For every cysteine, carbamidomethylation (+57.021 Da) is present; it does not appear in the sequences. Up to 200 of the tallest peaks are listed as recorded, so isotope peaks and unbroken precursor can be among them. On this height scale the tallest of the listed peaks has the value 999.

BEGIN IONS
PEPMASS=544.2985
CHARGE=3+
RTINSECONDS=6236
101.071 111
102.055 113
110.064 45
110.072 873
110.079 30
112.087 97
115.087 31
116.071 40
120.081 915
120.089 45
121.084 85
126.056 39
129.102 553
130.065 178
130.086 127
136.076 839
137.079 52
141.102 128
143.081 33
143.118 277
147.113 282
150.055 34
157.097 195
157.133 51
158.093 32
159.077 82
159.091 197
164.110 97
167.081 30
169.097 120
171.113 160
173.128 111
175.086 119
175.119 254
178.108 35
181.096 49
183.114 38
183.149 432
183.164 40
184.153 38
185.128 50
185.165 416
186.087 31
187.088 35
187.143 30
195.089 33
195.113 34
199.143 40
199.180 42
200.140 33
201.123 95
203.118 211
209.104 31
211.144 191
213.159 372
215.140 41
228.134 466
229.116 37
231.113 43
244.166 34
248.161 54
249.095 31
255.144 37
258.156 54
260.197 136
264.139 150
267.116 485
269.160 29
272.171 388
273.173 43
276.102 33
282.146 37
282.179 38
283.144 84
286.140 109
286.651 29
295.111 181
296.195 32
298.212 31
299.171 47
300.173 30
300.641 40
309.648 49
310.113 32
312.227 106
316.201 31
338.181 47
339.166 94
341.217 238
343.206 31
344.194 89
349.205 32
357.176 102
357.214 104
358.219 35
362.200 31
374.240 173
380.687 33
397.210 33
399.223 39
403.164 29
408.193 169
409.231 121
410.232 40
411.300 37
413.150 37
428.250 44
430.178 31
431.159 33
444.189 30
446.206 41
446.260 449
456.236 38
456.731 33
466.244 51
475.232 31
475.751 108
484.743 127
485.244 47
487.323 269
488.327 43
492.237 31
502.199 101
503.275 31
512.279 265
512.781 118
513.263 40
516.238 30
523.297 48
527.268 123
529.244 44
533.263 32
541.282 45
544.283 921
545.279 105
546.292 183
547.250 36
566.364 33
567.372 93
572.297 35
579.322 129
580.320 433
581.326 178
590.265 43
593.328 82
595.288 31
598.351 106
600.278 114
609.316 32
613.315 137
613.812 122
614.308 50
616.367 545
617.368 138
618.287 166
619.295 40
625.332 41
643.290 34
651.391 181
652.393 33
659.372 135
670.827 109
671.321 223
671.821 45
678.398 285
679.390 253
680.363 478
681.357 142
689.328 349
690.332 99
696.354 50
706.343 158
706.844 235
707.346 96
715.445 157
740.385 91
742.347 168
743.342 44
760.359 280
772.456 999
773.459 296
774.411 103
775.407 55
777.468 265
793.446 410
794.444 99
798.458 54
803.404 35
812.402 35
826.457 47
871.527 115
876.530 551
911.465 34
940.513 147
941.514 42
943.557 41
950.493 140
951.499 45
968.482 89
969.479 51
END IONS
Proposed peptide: AVQM(ox)TAAAVGVELNLK
Conf.: 0.99
Competing matches: n/a
Molecular formula: C70H123N19O23S
Error: -1.4 ppm
Bond coverage: 13 of 15
Measured neutral mass: 1629.874 Da
Residues the ladder does not order: A1-V2, G10-V11
Fragment matches: 101.071 is immonium Q; 102.055 is immonium E; 129.102 is y1-H2O; 130.086 is y1-NH3; 143.118 is a2; 147.113 is y1; 171.113 is b2; 228.134 is int. AVG; 244.166 is y4++; 260.197 is y2; 282.146 is b3-NH3; 286.140 is int. GVE; 299.171 is b3; 339.166 is int. ELN-H2O; 341.217 is int. LNL; 357.176 is int. ELN; 357.214 is y3-NH3; 358.219 is y3-NH3 isotope; 374.240 is y3; 399.223 is int. GVEL; 446.206 is b4; 487.323 is y4; 488.327 is y4 isotope; 529.244 is b5-H2O; 547.250 is b5; 598.351 is y5-H2O; 600.278 is b6-H2O; 616.367 is y5; 617.368 is y5 isotope; 618.287 is b6; 619.295 is b6 isotope; 625.332 is b7-CH4SO; 671.321 is b7-H2O; 689.328 is b7; 690.332 is b7 isotope; 760.359 is b8; 772.456 is y7; 773.459 is y7 isotope; 871.527 is y8

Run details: Species: Aedes aegypti aegypti. Aedes aegypti females were injected with dsRNA against eggshell organizing factor 1 (EOF1) or a firefly luciferase control, then blood fed. Eggshells from mature follicles were isolated and their proteins compared by proteomics to find proteins changed by EOF1 knockdown. Conditions of this sample: material: eggshell from mature ovarian follicles; extract: 6 M guanidine hydrochloride extraction, gel band; time: 4 days after blood meal. The digesting enzyme was trypsin. Instrument used: Q Exactive Plus.